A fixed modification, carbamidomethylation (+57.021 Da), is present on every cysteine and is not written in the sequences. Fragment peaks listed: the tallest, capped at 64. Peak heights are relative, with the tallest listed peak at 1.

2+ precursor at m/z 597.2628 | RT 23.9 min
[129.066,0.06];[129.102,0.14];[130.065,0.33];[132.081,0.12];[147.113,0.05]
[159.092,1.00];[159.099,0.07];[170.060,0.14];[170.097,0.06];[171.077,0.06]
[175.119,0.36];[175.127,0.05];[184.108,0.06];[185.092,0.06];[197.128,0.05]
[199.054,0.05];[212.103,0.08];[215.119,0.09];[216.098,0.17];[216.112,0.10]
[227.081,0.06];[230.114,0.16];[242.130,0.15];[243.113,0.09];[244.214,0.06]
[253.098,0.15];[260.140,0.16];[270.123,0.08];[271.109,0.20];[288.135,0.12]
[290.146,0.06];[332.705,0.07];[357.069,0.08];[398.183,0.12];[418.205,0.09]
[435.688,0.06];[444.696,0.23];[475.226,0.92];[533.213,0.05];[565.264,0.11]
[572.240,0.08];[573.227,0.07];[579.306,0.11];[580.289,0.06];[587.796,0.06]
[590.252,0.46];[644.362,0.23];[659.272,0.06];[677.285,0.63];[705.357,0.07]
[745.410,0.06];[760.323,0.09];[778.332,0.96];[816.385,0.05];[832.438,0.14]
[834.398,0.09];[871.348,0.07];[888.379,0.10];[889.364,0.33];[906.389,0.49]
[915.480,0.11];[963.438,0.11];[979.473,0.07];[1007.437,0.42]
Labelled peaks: y1 +R at 175.119; y2 +D at 290.146; y4 +GA at 418.205; y5 +G at 475.226; y6 +N[+0.9840] at 590.252; y7 +S at 677.285; y8 +T at 778.332; y9 +Q at 906.389; y10 +T at 1007.437; b2 +WT at 288.135; y6-H2O at 572.240; y6-NH3 at 573.227; y7-H2O at 659.272; y8-H2O at 760.323; y9-H2O at 888.379; y9-NH3 at 889.364; y9-H2O++ at 444.696; b2-H2O at 270.123; b3-H2O at 398.183; a2 at 260.140; internal GA at 129.066; internal TQ-H2O at 212.103; internal TQ at 230.114; imm. W at 159.092
Candidate: WTQTSN[+0.9840]GGADR
Confidence: 0.99
PTMs: deamidation on N6; Formula: C48H72N16O20; Intensity explained: 64%; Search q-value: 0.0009; Species: Entamoeba histolytica; Observed mass: 1192.511 Da

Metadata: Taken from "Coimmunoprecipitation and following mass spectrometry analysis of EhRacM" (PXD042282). Sample source (organism): Entamoeba histolytica HM-1:IMSS. Conditions of this sample: strain: HM-1:IMSS; material: trophozoites; genotype: empty vector (pEhEx-HA mock); treatment: DSP crosslinking; medium: BIS medium; extract: anti-HA co-immunoprecipitation eluate. Protease: trypsin. Data were collected on Orbitrap Fusion Lumos.